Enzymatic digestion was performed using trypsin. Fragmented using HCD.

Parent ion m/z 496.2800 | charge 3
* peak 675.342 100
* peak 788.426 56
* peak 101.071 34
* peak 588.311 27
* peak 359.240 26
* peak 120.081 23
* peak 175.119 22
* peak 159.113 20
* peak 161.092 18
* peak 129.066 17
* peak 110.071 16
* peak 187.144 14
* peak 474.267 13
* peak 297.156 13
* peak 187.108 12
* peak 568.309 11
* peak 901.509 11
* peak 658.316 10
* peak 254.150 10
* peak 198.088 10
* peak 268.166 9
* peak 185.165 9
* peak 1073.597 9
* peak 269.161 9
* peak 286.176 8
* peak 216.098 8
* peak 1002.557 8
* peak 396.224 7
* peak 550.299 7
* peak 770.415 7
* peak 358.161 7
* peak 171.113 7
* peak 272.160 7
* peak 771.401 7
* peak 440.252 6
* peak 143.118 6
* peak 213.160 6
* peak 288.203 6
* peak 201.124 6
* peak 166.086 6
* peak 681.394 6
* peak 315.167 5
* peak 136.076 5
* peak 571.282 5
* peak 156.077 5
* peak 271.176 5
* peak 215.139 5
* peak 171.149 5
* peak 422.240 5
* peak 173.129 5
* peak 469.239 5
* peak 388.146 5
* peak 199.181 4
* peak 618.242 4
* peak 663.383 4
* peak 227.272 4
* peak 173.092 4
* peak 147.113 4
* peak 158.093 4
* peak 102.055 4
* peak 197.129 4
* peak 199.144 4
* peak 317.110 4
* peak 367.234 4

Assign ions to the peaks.
175.119 [y(1) +R] | 288.203 [y(2) +L] | 359.240 [y(3) +A] | 474.267 [y(4) +D] | 588.311 [y(5) +N] | 675.342 [y(6) +S] | 788.426 [y(7) +L] | 901.509 [y(8) +I] | 1002.557 [y(9) +T] | 1073.597 [y(10) +A] | 129.066 [b(2) +GA] | 216.098 [b(3) +S] | 315.167 [b(4) +V] | 158.093 [y(1)-NH3] | 271.176 [y(2)-NH3] | 571.282 [y(5)-NH3] | 658.316 [y(6)-NH3] | 770.415 [y(7)-H2O] | 771.401 [y(7)-NH3] | 198.088 [b(3)-H2O] | 297.156 [b(4)-H2O] | 396.224 [b(5)-H2O] | 568.309 [b(7)-H2O] | 681.394 [b(8)-H2O] | 101.071 [a(2)] | 143.118 [VA-CO internal] | 159.113 [SV-CO internal] | 171.113 [VA internal] | 171.149 [VV-CO internal] | 173.092 [AT internal] | 173.129 [LS-CO internal] | 187.108 [SV internal] | 187.144 [TI-CO internal] | 197.129 [TI-H2O internal] | 199.144 [VV internal] | 201.124 [LS internal] | 215.139 [TI internal] | 254.150 [VAT-H2O internal] | 268.166 [SVV-H2O internal] | 272.160 [VAT internal] | 286.176 [SVV internal] | 317.110 [SND internal] | 388.146 [SNDA internal]

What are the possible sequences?
GASVVATILSNDALR
Confidence in the match: near certain
Next best: n/a

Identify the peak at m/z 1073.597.
At m/z 1073.597 the ion is y(10), which denotes the last 10 residues (ATILSNDALR), charge 1+.

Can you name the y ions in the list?
y1, y2, y3, y4, y5, y6, y7, y8, y9 and y10.